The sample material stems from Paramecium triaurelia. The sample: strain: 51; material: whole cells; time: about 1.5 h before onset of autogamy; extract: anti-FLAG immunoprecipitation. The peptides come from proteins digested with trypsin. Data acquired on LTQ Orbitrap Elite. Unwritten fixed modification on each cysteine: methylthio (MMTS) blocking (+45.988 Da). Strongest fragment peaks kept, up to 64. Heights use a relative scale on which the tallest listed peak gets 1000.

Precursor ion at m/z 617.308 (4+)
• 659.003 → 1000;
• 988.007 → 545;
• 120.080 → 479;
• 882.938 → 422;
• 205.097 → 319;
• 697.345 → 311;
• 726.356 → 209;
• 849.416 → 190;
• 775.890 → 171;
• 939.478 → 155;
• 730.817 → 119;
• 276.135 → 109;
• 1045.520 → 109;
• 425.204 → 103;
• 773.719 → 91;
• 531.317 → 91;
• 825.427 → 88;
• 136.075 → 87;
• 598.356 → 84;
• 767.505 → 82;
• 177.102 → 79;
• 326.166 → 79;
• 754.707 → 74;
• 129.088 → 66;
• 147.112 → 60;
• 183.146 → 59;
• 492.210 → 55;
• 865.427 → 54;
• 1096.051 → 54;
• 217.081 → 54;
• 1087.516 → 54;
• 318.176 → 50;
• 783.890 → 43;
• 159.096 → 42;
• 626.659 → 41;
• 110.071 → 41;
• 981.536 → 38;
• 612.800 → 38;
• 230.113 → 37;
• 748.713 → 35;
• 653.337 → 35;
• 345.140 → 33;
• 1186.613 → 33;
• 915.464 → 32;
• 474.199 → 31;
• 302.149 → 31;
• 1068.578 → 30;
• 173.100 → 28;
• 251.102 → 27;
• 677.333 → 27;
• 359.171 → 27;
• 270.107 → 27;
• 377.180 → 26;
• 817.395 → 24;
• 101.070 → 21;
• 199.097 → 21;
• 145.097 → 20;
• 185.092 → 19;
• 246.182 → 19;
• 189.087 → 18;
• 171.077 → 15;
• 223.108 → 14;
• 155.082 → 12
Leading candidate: FGATDPIDVVHQVTHPDNNYVK
Posterior probability: 0.99
Molecular formula: C110H164N30O35 | Calculated monoisotopic mass: 2465.1975 Da | Matched intensity: 81% | Bonds covered: 14 of 21 | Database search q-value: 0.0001 | Source protein: Uncharacterized protein (POCTA_138.1.T0030431, A0A8S1RZB4) | Neutral mass: 2465.203 Da
Peak annotations: Imm-Q (101.07); Imm-H (110.07); Imm-F (120.08); Imm-Y (136.08); y1 (147.11); a2 (177.10); TD-CO internal (189.09); b2 (205.10); TD internal (217.08); GAT internal (230.11); y2 (246.18); b3 (276.14); GATD internal (345.14); b4-H2O (359.17); b4 (377.18); y7^2 (425.20); b5-H2O (474.20); b5 (492.21); precursor-H2O^4 (612.80); y16^3 (626.66); y17^3 (659.00); y18^3 (697.35); y12^2 (726.36); y20^3 (754.71); y21^3 (773.72); y13^2 (775.89); y14^2 (825.43); y7 (849.42); y15^2 (882.94); y16^2 (939.48); y17^2 (988.01); y18^2 (1045.52); y9 (1087.52); y19^2 (1096.05)